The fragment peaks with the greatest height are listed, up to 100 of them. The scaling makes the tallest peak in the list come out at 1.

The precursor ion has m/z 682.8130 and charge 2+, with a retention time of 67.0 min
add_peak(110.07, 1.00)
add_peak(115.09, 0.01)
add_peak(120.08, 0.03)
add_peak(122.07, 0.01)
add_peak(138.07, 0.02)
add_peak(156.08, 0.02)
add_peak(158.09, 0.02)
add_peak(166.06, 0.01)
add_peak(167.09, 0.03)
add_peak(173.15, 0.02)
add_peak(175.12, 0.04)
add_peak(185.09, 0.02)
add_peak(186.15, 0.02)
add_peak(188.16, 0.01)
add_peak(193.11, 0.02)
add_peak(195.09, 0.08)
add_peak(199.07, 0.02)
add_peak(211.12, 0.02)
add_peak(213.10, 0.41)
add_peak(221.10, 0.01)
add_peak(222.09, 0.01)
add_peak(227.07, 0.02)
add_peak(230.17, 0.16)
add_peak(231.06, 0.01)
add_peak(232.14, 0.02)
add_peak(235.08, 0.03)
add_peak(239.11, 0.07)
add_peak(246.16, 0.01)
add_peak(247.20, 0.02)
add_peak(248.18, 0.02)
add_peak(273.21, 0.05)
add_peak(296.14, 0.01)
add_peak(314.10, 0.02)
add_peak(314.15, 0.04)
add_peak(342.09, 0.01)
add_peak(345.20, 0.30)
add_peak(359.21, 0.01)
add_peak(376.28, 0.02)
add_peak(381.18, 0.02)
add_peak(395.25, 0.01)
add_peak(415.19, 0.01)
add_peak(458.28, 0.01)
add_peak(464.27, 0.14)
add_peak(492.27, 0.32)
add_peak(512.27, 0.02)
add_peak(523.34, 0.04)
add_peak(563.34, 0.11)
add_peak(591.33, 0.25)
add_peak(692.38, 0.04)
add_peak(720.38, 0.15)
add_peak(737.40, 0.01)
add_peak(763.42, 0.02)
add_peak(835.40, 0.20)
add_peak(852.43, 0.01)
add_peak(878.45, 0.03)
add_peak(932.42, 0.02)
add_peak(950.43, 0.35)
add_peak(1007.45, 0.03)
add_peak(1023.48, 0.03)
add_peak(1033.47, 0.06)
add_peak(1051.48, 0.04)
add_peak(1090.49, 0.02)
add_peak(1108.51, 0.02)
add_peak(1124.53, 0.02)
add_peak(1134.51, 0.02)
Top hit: [TMT6plex]-DFVEDDTTHG, confident
Mods: a TMT 6/10/11-plex tag on the N-terminus; Formula: C55[13C]4H86N13[15N]O23; Calculated monoisotopic mass: 1363.6095 Da; Precursor error: +1.4 ppm; Matched intensity: 83%; Bonds covered: 8 of 9; Protein match: Structural maintenance of chromosomes protein 3 (SMC3, Q9UQE7); Position in protein: 1208-1217; Residues the ladder does not order: H9-G10
Peak identities:
110.07 → Imm-H
120.08 → Imm-F
195.09 → y2-H2O
211.12 → TH-CO internal
213.10 → y2
221.10 → TH-H2O internal
230.17 → whole tag
231.06 → DD internal
239.11 → TH internal
296.14 → y3-H2O
314.15 → y3
345.20 → b1
415.19 → y4
464.27 → a2
492.27 → b2
563.34 → a3
591.33 → b3
692.38 → a4
720.38 → b4
835.40 → b5
932.42 → b6-H2O
950.43 → b6
1023.48 → a7
1033.47 → b7-H2O
1051.48 → b7
1134.51 → b8-H2O

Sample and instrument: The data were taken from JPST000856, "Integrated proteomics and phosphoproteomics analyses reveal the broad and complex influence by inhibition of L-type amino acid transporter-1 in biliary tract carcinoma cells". Source species: Homo sapiens. Sample details: strain: KKU-055; material: biliary tract cancer cells; extract: whole proteome. Protein cleavage by trypsin. Instrument for these spectra: Q Exactive.